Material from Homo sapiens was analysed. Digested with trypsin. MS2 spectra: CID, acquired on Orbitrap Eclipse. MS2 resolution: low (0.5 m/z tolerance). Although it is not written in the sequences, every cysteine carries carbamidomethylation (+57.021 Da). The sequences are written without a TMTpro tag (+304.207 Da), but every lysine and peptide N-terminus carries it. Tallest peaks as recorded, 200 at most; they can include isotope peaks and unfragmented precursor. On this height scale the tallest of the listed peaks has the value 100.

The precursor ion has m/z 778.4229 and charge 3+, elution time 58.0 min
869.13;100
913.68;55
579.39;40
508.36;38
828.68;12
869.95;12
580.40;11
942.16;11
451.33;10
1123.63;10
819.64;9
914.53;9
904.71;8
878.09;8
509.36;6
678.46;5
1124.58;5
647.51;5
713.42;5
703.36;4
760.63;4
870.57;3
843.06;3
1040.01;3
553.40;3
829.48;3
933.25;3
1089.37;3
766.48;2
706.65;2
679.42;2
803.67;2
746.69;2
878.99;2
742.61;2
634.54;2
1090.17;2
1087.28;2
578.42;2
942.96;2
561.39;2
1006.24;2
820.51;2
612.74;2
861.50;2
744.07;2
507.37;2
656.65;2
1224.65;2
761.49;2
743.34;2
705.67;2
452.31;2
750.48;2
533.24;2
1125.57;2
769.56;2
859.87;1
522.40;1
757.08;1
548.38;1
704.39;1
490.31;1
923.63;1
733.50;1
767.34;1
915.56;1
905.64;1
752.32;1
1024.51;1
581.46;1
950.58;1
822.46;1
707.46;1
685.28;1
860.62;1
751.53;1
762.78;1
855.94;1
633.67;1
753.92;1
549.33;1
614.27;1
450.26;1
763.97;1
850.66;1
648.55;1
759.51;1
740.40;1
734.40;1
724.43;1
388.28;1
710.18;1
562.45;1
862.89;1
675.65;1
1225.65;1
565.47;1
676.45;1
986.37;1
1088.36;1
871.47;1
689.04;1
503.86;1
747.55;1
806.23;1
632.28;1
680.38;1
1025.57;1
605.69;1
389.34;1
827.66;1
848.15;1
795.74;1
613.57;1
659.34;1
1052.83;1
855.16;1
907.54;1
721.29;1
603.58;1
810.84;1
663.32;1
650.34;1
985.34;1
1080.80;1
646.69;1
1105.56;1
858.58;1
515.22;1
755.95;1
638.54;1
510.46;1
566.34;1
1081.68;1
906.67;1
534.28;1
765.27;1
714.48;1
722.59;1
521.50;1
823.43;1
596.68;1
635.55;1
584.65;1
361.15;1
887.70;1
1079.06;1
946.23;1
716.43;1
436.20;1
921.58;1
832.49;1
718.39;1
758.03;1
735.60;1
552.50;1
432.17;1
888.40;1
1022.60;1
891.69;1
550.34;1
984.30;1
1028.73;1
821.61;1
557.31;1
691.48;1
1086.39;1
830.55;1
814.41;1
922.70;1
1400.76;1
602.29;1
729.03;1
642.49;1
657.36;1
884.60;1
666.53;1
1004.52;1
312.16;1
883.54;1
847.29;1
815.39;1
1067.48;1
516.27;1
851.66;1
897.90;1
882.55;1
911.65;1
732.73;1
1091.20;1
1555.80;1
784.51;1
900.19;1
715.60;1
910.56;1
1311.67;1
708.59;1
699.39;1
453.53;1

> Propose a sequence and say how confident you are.
  MLTGDTTVTSGDATVAGK	99%

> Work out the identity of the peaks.
451.33 y1, 452.31 y1 isotope, 508.36 y2, 509.36 y2 isotope, 579.39 y3, 580.40 y3 isotope, 678.46 y4, 742.61 b12++, 819.64 b14-H2O++, 828.68 b14++, 869.13 b15-H2O++, 878.09 b15++, 904.71 b16-H2O++, 913.68 b16++, 942.16 b17++, 1123.63 b8, 1124.58 b8 isotope